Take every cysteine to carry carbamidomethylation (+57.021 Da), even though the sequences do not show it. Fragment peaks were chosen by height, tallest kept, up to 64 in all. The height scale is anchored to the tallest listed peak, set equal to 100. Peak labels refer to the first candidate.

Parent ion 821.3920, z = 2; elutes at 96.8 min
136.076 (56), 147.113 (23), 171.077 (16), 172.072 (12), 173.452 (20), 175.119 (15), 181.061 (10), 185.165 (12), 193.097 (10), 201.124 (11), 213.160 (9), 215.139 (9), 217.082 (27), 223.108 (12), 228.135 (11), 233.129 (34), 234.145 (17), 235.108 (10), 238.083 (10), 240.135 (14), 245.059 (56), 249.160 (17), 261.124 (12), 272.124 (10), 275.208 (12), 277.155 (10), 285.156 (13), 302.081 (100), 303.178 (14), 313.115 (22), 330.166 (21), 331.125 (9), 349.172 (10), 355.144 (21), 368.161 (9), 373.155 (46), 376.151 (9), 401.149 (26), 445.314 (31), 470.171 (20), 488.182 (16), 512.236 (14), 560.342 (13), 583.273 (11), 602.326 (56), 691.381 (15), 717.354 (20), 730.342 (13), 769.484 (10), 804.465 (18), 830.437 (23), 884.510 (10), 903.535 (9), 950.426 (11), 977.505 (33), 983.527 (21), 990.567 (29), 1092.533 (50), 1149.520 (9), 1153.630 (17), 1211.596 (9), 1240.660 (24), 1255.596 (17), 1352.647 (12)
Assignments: imm Y 136.08, b2-H2O 171.08, y1 175.12, b3-H2O 272.12, y2 303.18, int(PYN[Deamidated]) 376.15, y5 602.33, y6 717.35, y7 830.44, y8 977.51, y9 1092.53, y10 1255.60, y11 1352.65
Candidates, best first:
1. STTPYN[Deamidated]FLDGLEQR [0.99]
Elemental formula: C72H108N18O26; Monoisotopic mass: 1640.7682 Da; Species: Fusobacterium nucleatum; Order taken from the database: S1-T3, G10-E12

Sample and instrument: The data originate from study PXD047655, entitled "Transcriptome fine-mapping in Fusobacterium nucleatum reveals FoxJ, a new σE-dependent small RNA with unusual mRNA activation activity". The sample material stems from Fusobacterium nucleatum subsp. nucleatum ATCC 23726. Sample details: strain: ATCC 23726; material: cells; genome: NZ_CP028109.1. The protein sample was treated with trypsin for digestion. MS instrument: Orbitrap Fusion | fragmentation: HCD.